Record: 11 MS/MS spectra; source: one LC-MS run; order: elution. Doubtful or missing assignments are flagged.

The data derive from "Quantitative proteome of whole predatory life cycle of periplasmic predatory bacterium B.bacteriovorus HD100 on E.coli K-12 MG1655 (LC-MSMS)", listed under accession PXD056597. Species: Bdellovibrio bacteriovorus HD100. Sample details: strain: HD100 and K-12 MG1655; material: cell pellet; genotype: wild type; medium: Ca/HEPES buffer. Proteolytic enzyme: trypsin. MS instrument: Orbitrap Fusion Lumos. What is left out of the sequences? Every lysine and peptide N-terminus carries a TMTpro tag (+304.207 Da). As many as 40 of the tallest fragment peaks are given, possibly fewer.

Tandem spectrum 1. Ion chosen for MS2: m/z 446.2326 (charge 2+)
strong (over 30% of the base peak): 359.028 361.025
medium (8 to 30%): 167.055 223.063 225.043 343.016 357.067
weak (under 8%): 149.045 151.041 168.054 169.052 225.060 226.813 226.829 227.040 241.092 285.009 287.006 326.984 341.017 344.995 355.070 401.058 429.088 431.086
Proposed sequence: no confident match
Neutral mass: 890.451 Da

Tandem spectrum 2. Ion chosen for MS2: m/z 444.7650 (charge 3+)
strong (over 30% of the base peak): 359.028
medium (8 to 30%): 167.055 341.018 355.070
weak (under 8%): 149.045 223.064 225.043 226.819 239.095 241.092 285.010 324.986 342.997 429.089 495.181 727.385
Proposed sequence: none found
Neutral mass: 1331.273 Da

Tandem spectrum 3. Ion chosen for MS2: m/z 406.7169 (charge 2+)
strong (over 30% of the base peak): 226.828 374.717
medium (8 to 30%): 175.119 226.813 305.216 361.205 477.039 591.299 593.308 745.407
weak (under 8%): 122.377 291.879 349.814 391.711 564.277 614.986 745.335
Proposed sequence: unidentified
Neutral mass: 811.419 Da

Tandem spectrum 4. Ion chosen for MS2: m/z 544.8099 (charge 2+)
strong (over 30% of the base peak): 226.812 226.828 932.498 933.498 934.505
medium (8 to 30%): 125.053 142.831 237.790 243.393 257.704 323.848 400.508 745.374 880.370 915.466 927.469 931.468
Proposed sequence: not identified
Neutral mass: 1087.605 Da

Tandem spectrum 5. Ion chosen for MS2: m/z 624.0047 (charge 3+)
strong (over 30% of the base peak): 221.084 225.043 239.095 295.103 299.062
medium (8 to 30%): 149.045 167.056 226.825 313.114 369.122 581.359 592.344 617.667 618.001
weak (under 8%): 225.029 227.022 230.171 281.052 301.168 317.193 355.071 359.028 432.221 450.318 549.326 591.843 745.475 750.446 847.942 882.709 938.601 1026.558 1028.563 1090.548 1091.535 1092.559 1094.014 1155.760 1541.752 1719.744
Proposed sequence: unassigned
Neutral mass: 1868.992 Da

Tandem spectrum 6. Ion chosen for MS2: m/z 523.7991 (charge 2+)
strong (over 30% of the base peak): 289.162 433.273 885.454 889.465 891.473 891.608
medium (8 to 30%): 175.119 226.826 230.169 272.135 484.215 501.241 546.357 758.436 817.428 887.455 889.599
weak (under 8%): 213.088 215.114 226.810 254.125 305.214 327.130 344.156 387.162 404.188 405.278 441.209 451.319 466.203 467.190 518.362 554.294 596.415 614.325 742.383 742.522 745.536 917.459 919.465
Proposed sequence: QLPDGGR
Reliability: fairly confident
Competing matches: nothing close
Taxon: Bdellovibrio bacteriovorus
Neutral mass: 1045.584 Da
Order not shown by the fragments: none
Peak labels: 175.119 y1 +R, 289.162 y3 +GG, 404.188 y4 +D, 501.241 y5 +P, 614.325 y6 +L, 433.273 b1 +Q, 546.357 b2 +L, 758.436 b4 +PD, 215.114 y2-NH3, 272.135 y3-NH3, 387.162 y4-NH3, 484.215 y5-NH3, 405.278 a1, 518.362 a2, 213.088 internal PD, 327.130 internal PDGG, 305.214 tag ion

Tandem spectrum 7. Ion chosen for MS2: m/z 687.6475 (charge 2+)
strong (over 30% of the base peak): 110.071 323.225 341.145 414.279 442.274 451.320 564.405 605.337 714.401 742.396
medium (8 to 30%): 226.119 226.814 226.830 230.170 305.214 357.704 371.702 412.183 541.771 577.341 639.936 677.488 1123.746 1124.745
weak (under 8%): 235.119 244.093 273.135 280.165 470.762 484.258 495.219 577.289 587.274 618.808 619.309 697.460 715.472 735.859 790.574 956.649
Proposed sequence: not identified
Neutral mass: 1373.280 Da

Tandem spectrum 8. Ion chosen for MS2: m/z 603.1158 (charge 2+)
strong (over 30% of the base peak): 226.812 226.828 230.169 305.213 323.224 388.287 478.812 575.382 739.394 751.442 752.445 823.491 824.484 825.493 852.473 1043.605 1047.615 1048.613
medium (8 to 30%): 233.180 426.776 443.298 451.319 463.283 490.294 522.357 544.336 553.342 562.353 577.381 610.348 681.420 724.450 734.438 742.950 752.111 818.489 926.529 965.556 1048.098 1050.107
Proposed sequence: no confident match
Neutral mass: 1204.217 Da

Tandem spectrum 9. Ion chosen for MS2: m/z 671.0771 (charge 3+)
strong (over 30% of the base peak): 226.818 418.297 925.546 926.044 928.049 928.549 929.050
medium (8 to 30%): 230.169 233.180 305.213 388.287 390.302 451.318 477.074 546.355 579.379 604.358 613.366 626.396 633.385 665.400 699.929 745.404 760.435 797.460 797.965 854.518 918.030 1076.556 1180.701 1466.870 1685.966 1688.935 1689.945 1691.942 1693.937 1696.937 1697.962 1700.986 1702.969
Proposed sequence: IQSVSKFPIVER
Reliability: fairly confident
Competing matches: nothing close
Taxon: Bdellovibrio bacteriovorus
Neutral mass: 2010.209 Da
Order not shown by the fragments: V4-K6, P8-R12
Peak labels: 613.366 y5, 760.435 y6 +F, 797.460 y11++, 418.297 b1 +I, 546.355 b2 +Q, 633.385 b3 +S, 626.396 b6++ +VSK, 699.929 b7++ +F, 390.302 a1, 665.400 parent-NH3+++, 305.213 tag ion

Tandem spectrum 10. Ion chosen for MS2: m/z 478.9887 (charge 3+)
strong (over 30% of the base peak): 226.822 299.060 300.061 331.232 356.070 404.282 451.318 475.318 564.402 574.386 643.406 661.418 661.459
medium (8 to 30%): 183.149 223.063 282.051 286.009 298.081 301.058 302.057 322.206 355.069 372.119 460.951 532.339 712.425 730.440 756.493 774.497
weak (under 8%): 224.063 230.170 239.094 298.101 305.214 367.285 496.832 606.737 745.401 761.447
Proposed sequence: VAVSIPLK
Reliability: confident
Competing matches: nothing close
Taxon: Bdellovibrio bacteriovorus
Neutral mass: 1433.944 Da
Order not shown by the fragments: none
Peak labels: 451.318 y1 +K, 564.402 y2 +L, 661.459 y3 +P, 331.232 y3++, 404.282 b1 +V, 475.318 b2 +A, 574.386 b3 +V, 661.418 b4 +S, 774.497 b5 +I, 643.406 b4-H2O, 756.493 b5-H2O, 305.214 tag ion

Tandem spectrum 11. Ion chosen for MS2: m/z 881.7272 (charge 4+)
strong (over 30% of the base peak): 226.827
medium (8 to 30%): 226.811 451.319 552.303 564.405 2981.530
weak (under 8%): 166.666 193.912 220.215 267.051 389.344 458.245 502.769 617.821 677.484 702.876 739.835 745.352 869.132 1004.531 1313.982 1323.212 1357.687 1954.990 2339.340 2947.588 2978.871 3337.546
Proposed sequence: unassigned
Neutral mass: 3522.880 Da